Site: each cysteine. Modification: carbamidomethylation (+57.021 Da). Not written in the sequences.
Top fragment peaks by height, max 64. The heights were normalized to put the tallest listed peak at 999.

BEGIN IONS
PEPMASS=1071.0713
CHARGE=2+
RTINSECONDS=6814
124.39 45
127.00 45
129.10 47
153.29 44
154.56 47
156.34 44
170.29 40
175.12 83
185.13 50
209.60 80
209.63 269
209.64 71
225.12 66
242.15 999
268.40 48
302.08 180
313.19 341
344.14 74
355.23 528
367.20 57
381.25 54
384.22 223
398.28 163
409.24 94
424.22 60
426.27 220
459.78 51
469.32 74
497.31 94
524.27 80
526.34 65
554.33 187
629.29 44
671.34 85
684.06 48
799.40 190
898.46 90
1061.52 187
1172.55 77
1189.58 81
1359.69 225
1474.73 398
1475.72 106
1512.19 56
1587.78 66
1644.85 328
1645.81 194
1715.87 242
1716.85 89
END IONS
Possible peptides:
#1 IQLAAGIDGIQYVQFDYVK: 0.99
Monoisotopic mass: 2140.1205 Da; Mass error: +3.5 ppm; Intensity explained: 66%; Bonds covered: 14 of 18; Order not shown by the fragments: I1-Q2, G9-I10, Y17-K19
Fragment assignments: b2 (242.15), b3 (355.23), y12 (1474.73), int(QLA) (313.19), y15 (1715.87), y11 (1359.69), int(QLAA) (384.22), b4 (426.27), y6 (799.40), y8 (1061.52), b6 (554.33), a4 (398.28), y3 (409.24), b5 (497.31), y7 (898.46), y5 (671.34), y9 (1189.58), y4 (524.27), a5 (469.32), b2-NH3 (225.12), int(LA) (185.13), y1-H2O (129.10)

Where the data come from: The sample material stems from Arabidopsis thaliana. The sample: strain: Columbia-0; genotype: wild type. The sample was digested using trypsin. Instrument = Q Exactive HF; fragmentation = HCD.